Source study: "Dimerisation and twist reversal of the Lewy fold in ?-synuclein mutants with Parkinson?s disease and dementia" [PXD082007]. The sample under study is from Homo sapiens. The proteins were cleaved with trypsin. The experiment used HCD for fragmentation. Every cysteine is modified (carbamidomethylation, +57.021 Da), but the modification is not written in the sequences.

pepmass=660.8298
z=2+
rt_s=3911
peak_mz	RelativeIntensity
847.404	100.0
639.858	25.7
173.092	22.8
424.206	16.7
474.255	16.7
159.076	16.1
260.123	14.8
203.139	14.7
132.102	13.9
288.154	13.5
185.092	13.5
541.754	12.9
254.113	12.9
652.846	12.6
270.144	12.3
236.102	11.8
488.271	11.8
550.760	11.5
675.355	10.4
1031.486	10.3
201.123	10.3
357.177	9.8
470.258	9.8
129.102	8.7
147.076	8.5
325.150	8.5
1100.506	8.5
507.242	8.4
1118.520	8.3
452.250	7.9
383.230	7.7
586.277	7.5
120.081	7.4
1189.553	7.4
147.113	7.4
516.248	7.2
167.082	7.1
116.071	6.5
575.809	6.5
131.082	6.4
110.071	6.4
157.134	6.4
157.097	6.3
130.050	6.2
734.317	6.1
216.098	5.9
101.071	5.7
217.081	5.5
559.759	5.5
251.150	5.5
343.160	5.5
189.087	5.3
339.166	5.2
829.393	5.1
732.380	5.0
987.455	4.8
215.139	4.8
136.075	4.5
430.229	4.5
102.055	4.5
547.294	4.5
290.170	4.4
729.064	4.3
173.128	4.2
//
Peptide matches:
1. IGRGYQGDPSSAL - 0.99
PTMs: none
Chemical formula: C56H89N17O20
Calculated mass: 1319.6470 Da
Precursor mass error: -1.5 ppm
Cleavages seen: 7 of 12
Protein match: Lon protease homolog, mitochondrial (LONP1, P36776)
Taxon: Homo sapiens
Termini: one end was not made by the enzyme
Order not fixed by the main ion series: I1-Y5, P9-S10
Assigned peaks: 132.102 = y1; 203.139 = y2; 290.170 = y3; 474.255 = y5; 547.294 = b5; 675.355 = b6; 732.380 = b7; 847.404 = b8; 424.206 = b8^2; 1031.486 = b10; 516.248 = b10^2; 1118.520 = b11; 559.759 = b11^2; 1189.553 = b12; 829.393 = b8-H2O; 507.242 = b10-H2O^2; 1100.506 = b11-H2O; 550.760 = b11-H2O^2; 586.277 = b12-H2O^2; 131.082 = internal-SA-CO; 157.097 = internal-PS-CO; 159.076 = internal-SA; 167.082 = internal-PS-H2O; 185.092 = internal-PS; 343.160 = internal-PSSA; 101.071 = imm(Q); 136.075 = imm(Y)